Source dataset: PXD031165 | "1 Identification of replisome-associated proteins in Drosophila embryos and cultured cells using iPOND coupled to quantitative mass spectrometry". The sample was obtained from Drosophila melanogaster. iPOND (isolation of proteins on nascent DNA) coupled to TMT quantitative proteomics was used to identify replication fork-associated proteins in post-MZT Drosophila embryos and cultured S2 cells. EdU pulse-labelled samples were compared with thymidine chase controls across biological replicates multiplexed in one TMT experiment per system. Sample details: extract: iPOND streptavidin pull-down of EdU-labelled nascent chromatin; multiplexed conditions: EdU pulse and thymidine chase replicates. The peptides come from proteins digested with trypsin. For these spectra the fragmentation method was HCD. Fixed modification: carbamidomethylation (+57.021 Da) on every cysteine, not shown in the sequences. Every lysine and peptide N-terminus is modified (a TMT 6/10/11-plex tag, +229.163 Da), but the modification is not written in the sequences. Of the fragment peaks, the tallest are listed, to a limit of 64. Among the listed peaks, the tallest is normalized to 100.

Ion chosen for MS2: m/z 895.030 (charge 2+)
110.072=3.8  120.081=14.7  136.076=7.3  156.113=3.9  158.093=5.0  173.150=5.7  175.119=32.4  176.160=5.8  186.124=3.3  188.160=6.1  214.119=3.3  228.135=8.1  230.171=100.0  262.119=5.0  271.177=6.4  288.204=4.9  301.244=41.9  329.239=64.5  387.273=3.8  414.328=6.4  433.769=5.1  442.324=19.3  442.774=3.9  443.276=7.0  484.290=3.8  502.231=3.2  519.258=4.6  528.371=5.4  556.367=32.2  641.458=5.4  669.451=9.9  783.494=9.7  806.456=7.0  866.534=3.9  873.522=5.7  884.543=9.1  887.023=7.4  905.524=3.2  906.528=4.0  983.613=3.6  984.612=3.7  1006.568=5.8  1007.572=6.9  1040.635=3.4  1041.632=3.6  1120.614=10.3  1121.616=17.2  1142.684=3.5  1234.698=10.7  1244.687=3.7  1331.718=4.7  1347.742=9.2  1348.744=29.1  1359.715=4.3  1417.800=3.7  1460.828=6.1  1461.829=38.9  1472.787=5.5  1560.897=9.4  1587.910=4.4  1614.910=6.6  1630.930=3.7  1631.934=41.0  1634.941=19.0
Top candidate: VININTVGTFNVIR (99%)
PTMs: only the fixed ones | Formula: C78[13C]4H138N21[15N]O22 | Calculated mass: 1788.0461 Da | Intensity explained: 62% | Backbone bonds with an ion: 11 of 13 | Source protein: 3-hydroxyacyl-CoA dehydrogenase type-2 (scu, O18404) | Location: 111-124 | Protein's organism: Drosophila melanogaster
Marked peaks: 175.119 -> y(1) +R, 288.204 -> y(2) +I, 387.273 -> y(3) +V, 806.456 -> y(7), 905.524 -> y(8) +V, 1006.568 -> y(9) +T, 1120.614 -> y(10) +N, 1347.742 -> y(12) +NI, 1460.828 -> y(13) +I, 329.239 -> b(1) +V, 442.324 -> b(2) +I, 556.367 -> b(3) +N, 669.451 -> b(4) +I, 783.494 -> b(5) +N, 884.543 -> b(6) +T, 983.613 -> b(7) +V, 1040.635 -> b(8) +G, 158.093 -> y(1)-NH3, 271.177 -> y(2)-NH3, 484.290 -> y(4)-NH3, 866.534 -> b(6)-H2O, 301.244 -> a(1), 414.328 -> a(2), 528.371 -> a(3), 641.458 -> a(4), 186.124 -> internal NV-CO, 214.119 -> internal NV, 228.135 -> internal IN, 262.119 -> internal FN, 120.081 -> immonium F, 230.171 -> whole tag, 984.612 -> b(7) 13C, 1007.572 -> y(9) 13C, 1041.632 -> b(8) 13C